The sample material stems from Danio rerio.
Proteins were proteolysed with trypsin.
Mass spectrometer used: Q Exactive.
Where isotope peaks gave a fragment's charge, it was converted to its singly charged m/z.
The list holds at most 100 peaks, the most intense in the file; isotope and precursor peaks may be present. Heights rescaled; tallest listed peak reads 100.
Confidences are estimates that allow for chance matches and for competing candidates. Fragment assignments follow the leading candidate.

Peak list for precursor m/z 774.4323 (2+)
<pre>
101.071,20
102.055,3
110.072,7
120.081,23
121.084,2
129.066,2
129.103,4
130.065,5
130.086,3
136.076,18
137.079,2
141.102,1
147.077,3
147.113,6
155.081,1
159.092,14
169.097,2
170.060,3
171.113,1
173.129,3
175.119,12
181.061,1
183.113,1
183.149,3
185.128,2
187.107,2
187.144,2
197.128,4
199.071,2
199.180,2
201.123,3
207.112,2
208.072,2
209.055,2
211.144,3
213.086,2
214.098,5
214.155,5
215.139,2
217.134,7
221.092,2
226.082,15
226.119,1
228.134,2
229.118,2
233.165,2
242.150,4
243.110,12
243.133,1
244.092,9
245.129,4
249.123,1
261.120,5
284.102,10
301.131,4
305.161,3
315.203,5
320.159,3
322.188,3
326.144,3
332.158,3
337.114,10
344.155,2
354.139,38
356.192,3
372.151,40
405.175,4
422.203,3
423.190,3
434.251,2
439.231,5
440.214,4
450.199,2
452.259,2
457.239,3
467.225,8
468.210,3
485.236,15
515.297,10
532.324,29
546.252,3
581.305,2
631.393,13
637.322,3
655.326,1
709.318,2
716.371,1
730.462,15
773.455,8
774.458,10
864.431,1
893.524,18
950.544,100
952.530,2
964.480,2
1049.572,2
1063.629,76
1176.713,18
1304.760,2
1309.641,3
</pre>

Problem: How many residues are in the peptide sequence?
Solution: 13 amino acid residues.

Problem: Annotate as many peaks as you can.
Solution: 175.119 (y1), 322.188 (y2), 532.324 (y4), 631.393 (y5), 730.462 (y6), 893.524 (y7), 950.544 (y8), 1063.629 (y9), 1176.713 (y10), 244.092 (b2), 372.151 (b3), 485.236 (b4), 305.161 (y2-17), 515.297 (y4-17), 226.082 (b2-18), 354.139 (b3-18), 467.225 (b4-18), 468.210 (b4-17), 102.055 (a1), 344.155 (a3), 457.239 (a4), 171.113 (internal IG), 183.149 (internal PI-28), 197.128 (internal VP), 211.144 (internal PI), 214.155 (internal QI-28), 221.092 (internal GY), 242.150 (internal QI), 243.110 (internal NQ), 320.159 (internal GYV), 356.192 (internal NQI), 101.071 (imm(Q)), 120.081 (imm(F)), 136.076 (imm(Y)), 121.084 (imm(F) iso1), 137.079 (imm(Y) iso1)

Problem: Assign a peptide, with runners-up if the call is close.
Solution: ENQIIGYVVPIFR 99%

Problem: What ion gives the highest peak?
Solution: m/z 950.544, ion y8, the last 8 residues (GYVVPIFR), charge 1+.